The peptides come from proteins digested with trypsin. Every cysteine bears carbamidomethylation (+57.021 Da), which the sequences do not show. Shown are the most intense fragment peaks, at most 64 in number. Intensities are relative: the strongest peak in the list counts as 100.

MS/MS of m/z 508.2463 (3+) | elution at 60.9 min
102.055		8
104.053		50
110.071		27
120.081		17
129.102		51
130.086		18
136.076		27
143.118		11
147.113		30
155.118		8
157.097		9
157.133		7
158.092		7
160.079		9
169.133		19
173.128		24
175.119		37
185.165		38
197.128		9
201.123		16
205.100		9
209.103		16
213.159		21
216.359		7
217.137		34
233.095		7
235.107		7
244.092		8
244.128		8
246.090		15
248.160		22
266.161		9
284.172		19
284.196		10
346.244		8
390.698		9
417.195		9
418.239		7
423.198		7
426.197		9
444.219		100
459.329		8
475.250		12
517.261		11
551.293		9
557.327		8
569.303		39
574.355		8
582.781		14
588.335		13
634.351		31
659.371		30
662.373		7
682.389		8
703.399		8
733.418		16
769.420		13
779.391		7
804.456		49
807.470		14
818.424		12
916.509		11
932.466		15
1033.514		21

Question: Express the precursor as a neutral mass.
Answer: Computed: 1521.717 Da. Method: (m/z − 1.00728) × 3.

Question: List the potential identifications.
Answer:
- GGMIMTNDEDIAKK, 99%

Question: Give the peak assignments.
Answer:
ion	m/z
y1-H2O	129.10
M immonium	104.05
y1	147.11
y9	1033.51
y1-NH3	130.09
y8	932.47
b3	246.09
y10(2+)	582.78
y7	818.42
y9(2+)	517.26
y5-NH3	557.33
E immonium	102.06
y5	574.36
y4	459.33
y3	346.24
y6	703.40

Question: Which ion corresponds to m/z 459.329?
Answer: You are looking at y4 at m/z 459.329, which corresponds to the last 4 residues (IAKK), charge 1+.